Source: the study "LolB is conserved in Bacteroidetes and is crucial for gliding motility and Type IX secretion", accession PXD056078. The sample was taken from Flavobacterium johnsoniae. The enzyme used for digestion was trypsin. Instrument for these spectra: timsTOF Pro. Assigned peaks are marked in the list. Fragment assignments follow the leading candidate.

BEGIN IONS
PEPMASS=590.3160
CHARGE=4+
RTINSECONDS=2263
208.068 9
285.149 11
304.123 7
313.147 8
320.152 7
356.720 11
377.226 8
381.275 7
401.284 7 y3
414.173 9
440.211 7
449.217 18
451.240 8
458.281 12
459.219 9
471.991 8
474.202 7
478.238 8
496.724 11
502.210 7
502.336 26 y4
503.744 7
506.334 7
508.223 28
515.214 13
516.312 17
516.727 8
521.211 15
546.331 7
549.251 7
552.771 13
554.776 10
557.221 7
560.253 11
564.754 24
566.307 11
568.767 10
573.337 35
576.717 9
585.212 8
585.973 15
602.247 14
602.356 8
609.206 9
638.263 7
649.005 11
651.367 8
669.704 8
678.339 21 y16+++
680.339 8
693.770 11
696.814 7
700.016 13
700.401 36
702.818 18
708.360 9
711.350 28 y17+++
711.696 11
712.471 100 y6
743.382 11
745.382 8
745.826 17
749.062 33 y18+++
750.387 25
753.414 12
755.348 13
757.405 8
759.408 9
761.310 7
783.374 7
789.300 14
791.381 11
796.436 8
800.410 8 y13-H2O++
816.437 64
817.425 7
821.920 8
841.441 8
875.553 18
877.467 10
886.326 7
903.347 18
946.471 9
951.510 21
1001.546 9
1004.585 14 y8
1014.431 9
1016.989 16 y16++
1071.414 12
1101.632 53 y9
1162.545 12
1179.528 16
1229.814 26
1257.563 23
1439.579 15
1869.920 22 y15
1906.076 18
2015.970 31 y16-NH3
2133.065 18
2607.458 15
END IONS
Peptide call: IIVYDHNC[Carbamidomethyl]NKPEYPLTILR
Certainty: very strong, 99%
Other candidates: none
Mass error: +6.2 ppm
Cleavages seen: 9 of 18
Protein match: Glucosylceramidase (SAMN05444388_101367, A0A1M5GEC4)
Protein positions: 258-276
Taxon: Flavobacterium johnsoniae